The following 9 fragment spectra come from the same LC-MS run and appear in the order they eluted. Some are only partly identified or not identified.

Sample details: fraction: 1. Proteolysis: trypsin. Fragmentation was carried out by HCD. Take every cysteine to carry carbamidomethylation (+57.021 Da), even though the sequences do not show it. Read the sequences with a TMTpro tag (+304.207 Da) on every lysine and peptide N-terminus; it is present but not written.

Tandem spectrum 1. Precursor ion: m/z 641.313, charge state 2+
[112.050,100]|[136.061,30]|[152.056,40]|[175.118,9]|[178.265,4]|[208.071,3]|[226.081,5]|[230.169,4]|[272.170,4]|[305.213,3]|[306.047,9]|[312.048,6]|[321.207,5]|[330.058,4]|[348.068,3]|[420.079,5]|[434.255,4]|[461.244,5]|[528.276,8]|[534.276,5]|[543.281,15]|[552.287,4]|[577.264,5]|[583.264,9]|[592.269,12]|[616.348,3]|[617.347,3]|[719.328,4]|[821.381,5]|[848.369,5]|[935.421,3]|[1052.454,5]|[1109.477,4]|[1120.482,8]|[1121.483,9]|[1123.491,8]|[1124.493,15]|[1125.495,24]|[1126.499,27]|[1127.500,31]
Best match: EEEENATR
Chance of being right: 80%
Fragment matches:
175.118 y1+
461.244 y4+
719.328 y6+
848.369 y7+
434.255 b1+
821.381 b4+
935.421 b5+
305.213 whole tag

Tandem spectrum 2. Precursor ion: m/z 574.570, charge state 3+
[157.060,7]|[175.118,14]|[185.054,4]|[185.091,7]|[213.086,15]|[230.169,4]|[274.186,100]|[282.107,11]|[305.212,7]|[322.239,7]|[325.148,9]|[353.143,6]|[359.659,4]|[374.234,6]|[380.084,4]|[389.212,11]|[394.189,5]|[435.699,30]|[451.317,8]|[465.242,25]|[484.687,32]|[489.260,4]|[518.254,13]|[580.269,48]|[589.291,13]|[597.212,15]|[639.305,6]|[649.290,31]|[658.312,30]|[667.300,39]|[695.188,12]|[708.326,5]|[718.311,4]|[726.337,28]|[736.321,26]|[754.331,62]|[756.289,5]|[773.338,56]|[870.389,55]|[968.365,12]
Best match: CDSSPDS(ph)AEDVR
Chance of being right: 99%
Chemical formula: C58[13C]7H106N17[15N]2O31PS | Calculated mass: 1720.6936 Da | Residues whose order the peaks leave open: P5-D6
Fragment matches:
175.118 y1+
274.186 y2+
389.212 y3+
518.254 y4+
589.291 y5+
756.289 y6+
968.365 y8+
484.687 y8++
465.242 b1+
580.269 b2+
667.300 b3+
754.331 b4+
658.312 y6-H3PO4+
773.338 y7-H3PO4+
870.389 y8-H3PO4+
435.699 y8-H3PO4++
649.290 b3-H2O+
736.321 b4-H2O+
639.305 a3+
726.337 a4+
185.091 internal SP
213.086 internal PD
380.084 internal PDS(ph)
695.188 internal PDS(ph)AED
305.212 whole tag

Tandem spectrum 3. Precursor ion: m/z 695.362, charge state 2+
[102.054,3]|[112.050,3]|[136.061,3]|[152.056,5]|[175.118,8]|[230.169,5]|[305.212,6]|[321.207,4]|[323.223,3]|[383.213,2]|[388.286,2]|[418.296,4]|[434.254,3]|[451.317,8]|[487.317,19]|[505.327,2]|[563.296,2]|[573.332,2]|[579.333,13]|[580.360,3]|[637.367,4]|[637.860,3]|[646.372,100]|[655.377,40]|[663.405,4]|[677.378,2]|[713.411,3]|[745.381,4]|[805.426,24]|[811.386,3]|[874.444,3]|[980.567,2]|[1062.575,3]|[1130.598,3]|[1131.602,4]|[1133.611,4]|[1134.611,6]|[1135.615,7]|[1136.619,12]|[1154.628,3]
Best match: LS(ph)PEPVAHR
Chance of being right: 99%
Chemical formula: C52[13C]7H98N15[15N]2O19P | Calculated mass: 1388.7138 Da | Residues whose order the peaks leave open: P3-E4, P5-V6, A7-H8
Fragment matches:
175.118 y1+
383.213 y3+
579.333 y5+
805.426 y7+
418.296 b1+
811.386 b4+
874.444 y8-H3PO4+
487.317 b2-H3PO4+
713.411 b4-H3PO4+
980.567 b7-H3PO4+
646.372 precursor-H3PO4++
102.054 immonium E
305.212 whole tag

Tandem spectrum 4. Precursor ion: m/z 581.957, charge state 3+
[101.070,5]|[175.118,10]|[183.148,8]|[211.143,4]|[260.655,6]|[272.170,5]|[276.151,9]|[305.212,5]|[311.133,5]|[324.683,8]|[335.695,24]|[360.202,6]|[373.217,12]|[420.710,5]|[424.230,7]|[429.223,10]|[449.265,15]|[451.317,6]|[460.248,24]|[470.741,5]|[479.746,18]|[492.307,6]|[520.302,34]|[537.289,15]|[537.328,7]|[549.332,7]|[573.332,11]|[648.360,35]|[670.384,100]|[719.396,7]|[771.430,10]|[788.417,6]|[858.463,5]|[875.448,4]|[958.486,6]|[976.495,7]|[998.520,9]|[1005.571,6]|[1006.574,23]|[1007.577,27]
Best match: SGAQAS(ph)STPLSPTR
Chance of being right: 95%
Chemical formula: C63[13C]7H120N19[15N]2O28P | Calculated mass: 1742.8525 Da | Residues whose order the peaks leave open: S1-G2, P12-T13
Fragment matches:
175.118 y1+
373.217 y3+
460.248 y4+
573.332 y5+
670.384 y6+
335.695 y6++
771.430 y7+
858.463 y8+
449.265 b2+
520.302 b3+
648.360 b4+
719.396 b5+
998.520 y10-H3PO4+
788.417 b6-H3PO4+
875.448 b7-H3PO4+
976.495 b8-H3PO4+
492.307 a3+
183.148 internal PL-CO
211.143 internal PL
101.070 immonium Q
305.212 whole tag

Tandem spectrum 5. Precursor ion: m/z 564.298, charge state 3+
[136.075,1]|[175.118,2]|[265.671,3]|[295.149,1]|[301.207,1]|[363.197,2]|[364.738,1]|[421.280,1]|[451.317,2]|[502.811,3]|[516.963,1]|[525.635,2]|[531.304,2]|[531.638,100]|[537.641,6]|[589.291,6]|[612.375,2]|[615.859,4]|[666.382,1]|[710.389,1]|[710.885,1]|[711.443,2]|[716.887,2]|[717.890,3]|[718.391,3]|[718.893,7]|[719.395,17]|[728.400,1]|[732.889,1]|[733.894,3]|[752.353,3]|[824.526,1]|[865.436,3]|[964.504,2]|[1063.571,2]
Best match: S(ph)RVVLYPETSR
Chance of being right: 99%
Chemical formula: C65[13C]7H121N18[15N]2O24P | Calculated mass: 1689.8776 Da | Residues whose order the peaks leave open: S1-R2, P7-E8, T9-S10
Fragment matches:
175.118 y1+
363.197 y3+
589.291 y5+
295.149 y5++
752.353 y6+
865.436 y7+
964.504 y8+
1063.571 y9+
265.671 b2-H3PO4++
364.738 b4-H3PO4++
421.280 b5-H3PO4++
502.811 b6-H3PO4++
615.859 b8-H3PO4++
666.382 b9-H3PO4++
531.638 precursor-H3PO4+++
136.075 immonium Y

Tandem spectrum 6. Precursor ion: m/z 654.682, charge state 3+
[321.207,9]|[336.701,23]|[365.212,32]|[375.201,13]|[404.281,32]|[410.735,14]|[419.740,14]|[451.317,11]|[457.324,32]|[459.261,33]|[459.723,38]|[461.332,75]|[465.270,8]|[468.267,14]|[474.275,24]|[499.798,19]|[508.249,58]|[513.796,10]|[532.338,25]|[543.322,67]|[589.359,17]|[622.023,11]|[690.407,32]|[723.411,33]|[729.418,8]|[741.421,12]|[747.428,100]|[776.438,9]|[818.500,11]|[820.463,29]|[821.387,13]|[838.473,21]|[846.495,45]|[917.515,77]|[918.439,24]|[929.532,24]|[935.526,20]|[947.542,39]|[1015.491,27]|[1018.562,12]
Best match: VQGTGVTPPPT(ph)PLGTR
Chance of being right: 98%
Chemical formula: C77[13C]7H142N21[15N]2O28P | Calculated mass: 1961.0308 Da | Residues whose order the peaks leave open: P10-T11, P12-R16
Fragment matches:
543.322 y5+
821.387 y7+
918.439 y8+
459.723 y8++
1015.491 y9+
508.249 y9++
404.281 b1+
532.338 b2+
589.359 b3+
690.407 b4+
747.428 b5+
846.495 b6+
947.542 b7+
723.411 y7-H3PO4+
820.463 y8-H3PO4+
410.735 y8-H3PO4++
917.515 y9-H3PO4+
459.261 y9-H3PO4++
1018.562 y10-H3PO4+
729.418 b5-H2O+
929.532 b7-H2O+
818.500 a6+
622.023 precursor-H3PO4+++

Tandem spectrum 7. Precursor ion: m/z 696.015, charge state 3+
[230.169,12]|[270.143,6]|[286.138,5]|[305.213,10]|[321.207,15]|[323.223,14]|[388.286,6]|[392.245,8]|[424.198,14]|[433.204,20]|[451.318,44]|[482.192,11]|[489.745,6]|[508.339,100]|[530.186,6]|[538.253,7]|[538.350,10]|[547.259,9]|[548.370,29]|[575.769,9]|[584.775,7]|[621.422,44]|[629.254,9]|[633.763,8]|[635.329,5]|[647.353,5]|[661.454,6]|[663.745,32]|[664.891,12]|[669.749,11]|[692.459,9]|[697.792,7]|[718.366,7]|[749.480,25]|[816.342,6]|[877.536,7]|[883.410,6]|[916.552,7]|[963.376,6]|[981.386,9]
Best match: SSS(ph)STM(ox)LDGAGALGK
Chance of being right: 40%
Competing matches: SS(ph)SSTM(ox)LDGAGALGK 35%; SSSS(ph)TM(ox)LDGAGALGK 20%
Fragment matches for the first candidate:
451.318 y1+
508.339 y2+
621.422 y3+
692.459 y4+
749.480 y5+
877.536 y7+
392.245 b1+
981.386 b6+
635.329 b4-H3PO4+
816.342 b5-H2O+
883.410 b6-H3PO4+
963.376 b6-H2O+
286.138 internal LDG
305.213 whole tag

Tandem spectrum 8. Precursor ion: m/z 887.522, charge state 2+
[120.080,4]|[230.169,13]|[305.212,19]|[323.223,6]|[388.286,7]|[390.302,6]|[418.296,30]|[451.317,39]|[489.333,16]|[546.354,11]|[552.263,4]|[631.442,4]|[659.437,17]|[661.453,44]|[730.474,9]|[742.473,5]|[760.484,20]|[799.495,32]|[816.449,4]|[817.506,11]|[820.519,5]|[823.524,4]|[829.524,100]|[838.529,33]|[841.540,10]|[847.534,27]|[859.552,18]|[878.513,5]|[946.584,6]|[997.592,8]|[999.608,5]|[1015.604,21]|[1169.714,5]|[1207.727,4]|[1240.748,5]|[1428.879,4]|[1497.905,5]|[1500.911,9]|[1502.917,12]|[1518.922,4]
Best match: LAGLTVSS(ph)PLK
Chance of being right: 99%
Chemical formula: C65[13C]14H139N14[15N]4O24P | Calculated mass: 1773.0298 Da | Residues whose order the peaks leave open: P9-L10
Fragment matches:
451.317 y1+
661.453 y3+
418.296 b1+
489.333 b2+
546.354 b3+
659.437 b4+
760.484 b5+
859.552 b6+
946.584 b7+
730.474 y4-H3PO4+
817.506 y5-H3PO4+
742.473 b5-H2O+
841.540 b6-H2O+
1015.604 b8-H3PO4+
390.302 a1+
631.442 a4+
838.529 precursor-H3PO4++
878.513 precursor-H2O++
305.212 whole tag

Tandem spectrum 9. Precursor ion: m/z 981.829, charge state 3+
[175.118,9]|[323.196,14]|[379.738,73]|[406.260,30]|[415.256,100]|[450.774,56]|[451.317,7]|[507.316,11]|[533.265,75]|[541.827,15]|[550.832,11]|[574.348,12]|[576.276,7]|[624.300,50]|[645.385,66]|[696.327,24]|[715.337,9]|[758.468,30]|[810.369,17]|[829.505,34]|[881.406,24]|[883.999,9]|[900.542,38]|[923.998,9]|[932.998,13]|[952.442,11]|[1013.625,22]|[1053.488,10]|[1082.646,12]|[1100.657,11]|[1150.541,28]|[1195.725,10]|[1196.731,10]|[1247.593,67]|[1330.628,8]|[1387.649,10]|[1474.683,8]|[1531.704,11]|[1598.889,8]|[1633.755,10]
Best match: TPAALAALSLTGSGT(ph)PPTAANYPSSSR
Chance of being right: 90%
Competing matches: TPAALAALSLTGS(ph)GTPPTAANYPSSSR 10%
Chemical formula: C118[13C]7H205N32[15N]2O45P | Calculated mass: 2942.4711 Da | Residues whose order the peaks leave open: P2-A3, L10-T15, P23-S26
Fragment matches for the first candidate:
175.118 y1+
533.265 y5+
696.327 y6+
810.369 y7+
881.406 y8+
952.442 y9+
1053.488 y10+
1150.541 y11+
1247.593 y12+
624.300 y12++
406.260 b1+
574.348 b3+
645.385 b4+
758.468 b5+
829.505 b6+
900.542 b7+
1013.625 b8+
1100.657 b9+
1330.628 y13-H3PO4+
1387.649 y14-H3PO4+
1474.683 y15-H3PO4+
1531.704 y16-H3PO4+
1082.646 b9-H2O+
1195.725 b10-H2O+
1598.889 b15-H3PO4+
1196.731 b10-H2O+ M+1